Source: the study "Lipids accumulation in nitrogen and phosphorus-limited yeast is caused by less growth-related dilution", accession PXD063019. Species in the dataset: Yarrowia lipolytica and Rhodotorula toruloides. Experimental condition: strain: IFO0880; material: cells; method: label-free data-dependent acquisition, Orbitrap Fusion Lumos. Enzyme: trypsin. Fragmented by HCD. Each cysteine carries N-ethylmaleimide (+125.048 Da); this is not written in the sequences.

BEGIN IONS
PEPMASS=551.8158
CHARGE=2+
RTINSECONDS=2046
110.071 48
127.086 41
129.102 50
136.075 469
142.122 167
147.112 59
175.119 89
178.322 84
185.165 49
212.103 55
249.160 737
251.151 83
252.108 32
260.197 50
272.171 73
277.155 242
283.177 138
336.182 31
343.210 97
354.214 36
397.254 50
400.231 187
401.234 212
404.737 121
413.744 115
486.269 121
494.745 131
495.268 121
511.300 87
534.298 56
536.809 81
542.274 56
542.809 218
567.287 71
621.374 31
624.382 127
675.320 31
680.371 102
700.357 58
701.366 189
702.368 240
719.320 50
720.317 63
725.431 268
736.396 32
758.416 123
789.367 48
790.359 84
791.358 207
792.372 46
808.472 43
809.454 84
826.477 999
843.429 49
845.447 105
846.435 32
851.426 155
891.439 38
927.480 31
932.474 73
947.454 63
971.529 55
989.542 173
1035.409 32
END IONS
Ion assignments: 147.11 (y_1 +K), 260.20 (y_2 +I), 397.25 (y_3 +H), 511.30 (y_4 +N), 624.38 (y_5 +L), 725.43 (y_6 +T), 826.48 (y_7 +T), 413.74 (y_7 2+), 989.54 (y_8 +Y), 495.27 (y_8 2+), 277.16 (b_2 +LY), 843.43 (b_7), 129.10 (y_1-H2O), 354.21 (y_6-H2O 2+), 808.47 (y_7-H2O), 809.45 (y_7-NH3), 404.74 (y_7-H2O 2+), 971.53 (y_8-H2O), 486.27 (y_8-H2O 2+), 249.16 (a_2), 542.81 (prec-H2O 2+), 251.15 (int HI), 252.11 (int NH), 110.07 (imm(H)), 136.08 (imm(Y))
Leading candidate: LYTTLNHIK - 0.95; or LYTTLNHLK - 0.05
Formula: C51H83N13O14 | Backbone bonds with an ion: 8 of 8 | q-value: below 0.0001 | Measured neutral mass: 1101.617 Da